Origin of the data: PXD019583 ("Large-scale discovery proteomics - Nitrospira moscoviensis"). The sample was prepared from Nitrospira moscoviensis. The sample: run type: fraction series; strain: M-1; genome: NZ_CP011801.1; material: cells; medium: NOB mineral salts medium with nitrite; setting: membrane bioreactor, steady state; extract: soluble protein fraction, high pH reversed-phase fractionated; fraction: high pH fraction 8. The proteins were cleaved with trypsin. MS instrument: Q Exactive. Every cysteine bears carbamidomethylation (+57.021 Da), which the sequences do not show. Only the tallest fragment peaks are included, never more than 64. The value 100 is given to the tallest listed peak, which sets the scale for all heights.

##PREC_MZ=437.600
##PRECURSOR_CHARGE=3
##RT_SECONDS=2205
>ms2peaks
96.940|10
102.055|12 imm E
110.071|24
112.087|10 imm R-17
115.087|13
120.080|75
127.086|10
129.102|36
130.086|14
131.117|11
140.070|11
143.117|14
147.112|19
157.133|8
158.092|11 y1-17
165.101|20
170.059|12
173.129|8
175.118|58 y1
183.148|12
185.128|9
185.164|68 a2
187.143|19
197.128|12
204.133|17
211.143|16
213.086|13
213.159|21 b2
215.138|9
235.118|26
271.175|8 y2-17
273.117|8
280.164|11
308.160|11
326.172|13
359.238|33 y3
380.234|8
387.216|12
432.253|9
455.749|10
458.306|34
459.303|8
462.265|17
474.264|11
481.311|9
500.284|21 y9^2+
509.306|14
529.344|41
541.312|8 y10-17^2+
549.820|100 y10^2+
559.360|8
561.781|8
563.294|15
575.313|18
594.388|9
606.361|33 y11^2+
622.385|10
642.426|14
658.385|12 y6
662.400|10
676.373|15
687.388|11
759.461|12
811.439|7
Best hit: VLVANRGEIALR [near certain]
Elemental formula: C57H103N19O16
Calculated mass: 1309.7830 Da
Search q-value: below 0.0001
Protein match: Biotin carboxylase (accC, A0A0K2GCB2)
Species: Nitrospira moscoviensis
Measured neutral mass: 1309.778 Da
Order not shown by the fragments: A4-R6, G7-I9, A10-L11